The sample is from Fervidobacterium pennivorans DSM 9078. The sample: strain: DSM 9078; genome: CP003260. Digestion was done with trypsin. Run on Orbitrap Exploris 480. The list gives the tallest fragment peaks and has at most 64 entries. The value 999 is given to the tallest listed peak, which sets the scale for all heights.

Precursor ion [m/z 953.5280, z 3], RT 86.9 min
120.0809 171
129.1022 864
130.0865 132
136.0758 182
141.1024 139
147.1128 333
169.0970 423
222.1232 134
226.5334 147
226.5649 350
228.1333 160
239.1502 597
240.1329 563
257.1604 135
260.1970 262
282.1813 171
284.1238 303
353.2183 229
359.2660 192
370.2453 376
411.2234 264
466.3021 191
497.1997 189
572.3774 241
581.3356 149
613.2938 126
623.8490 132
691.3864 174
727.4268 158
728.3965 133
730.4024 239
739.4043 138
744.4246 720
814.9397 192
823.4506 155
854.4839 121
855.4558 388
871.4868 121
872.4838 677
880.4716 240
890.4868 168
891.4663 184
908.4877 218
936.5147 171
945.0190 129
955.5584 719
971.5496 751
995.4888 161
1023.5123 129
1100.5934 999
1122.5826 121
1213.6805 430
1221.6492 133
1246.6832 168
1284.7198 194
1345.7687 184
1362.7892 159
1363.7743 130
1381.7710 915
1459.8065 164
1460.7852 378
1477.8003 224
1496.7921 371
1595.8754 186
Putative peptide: QKLIDFYKQVVDPAIEVQGDNVVIK
Estimated confidence: very high
Lower-ranked matches: none
Modifications: none | Elemental formula: C131H212N32O39 | Calculated monoisotopic mass: 2857.5589 Da | Precursor error: +1.1 ppm | Intensity explained: 81% | Cleavages seen: 16 of 24 | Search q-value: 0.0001 | Protein: ABC-type dipeptide transport system, periplasmic component (Ferpe_0761, H9UBI5) | Species: Fervidobacterium pennivorans | Neutral mass: 2857.562 Da | Order taken from the database: Q1-K2, I4-Y7, K8-V10, G19-D20, N21-V22
Interpreted peaks:
120.0809 171 b2-H2O++
129.1022 864 y1-H2O+
130.0865 132 y1-NH3+
136.0758 182 imm Y
141.1024 139 int. PA-CO
147.1128 333 y1+
169.0970 423 int. PA
222.1232 134 none
226.5334 147 none
226.5649 350 none
228.1333 160 int. QV
239.1502 597 b2-H2O+
240.1329 563 b2-NH3+
257.1604 135 b2+
260.1970 262 y2+
282.1813 171 int. PAI
284.1238 303 int. DPA
353.2183 229 b3-NH3+
359.2660 192 y3+
370.2453 376 b3+
411.2234 264 int. VVDP
466.3021 191 b4-NH3+
497.1997 189 none
572.3774 241 y5+
581.3356 149 b5-NH3+
613.2938 126 none
623.8490 132 b10-NH3++
691.3864 174 y13++
727.4268 158 none
728.3965 133 b6-NH3+
730.4024 239 b12-H2O++
739.4043 138 b12++
744.4246 720 y7+
814.9397 192 b14-NH3++
823.4506 155 b14++
854.4839 121 none
855.4558 388 y8-NH3+
871.4868 121 b15-NH3++
872.4838 677 y8+
880.4716 240 none
890.4868 168 b7-H2O+
891.4663 184 b7-NH3+
908.4877 218 b7+
936.5147 171 none
945.0190 129 none
955.5584 719 none
971.5496 751 y9+
995.4888 161 none
1023.5123 129 none
1100.5934 999 y10+
1122.5826 121 none
1213.6805 430 y11+
1221.6492 133 none
1246.6832 168 b10-NH3+
1284.7198 194 y12+
1345.7687 184 none
1362.7892 159 b11+
1363.7743 130 none
1381.7710 915 y13+
1459.8065 164 b12-H2O+
1460.7852 378 b12-NH3+
1477.8003 224 b12+
1496.7921 371 y14+
1595.8754 186 y15+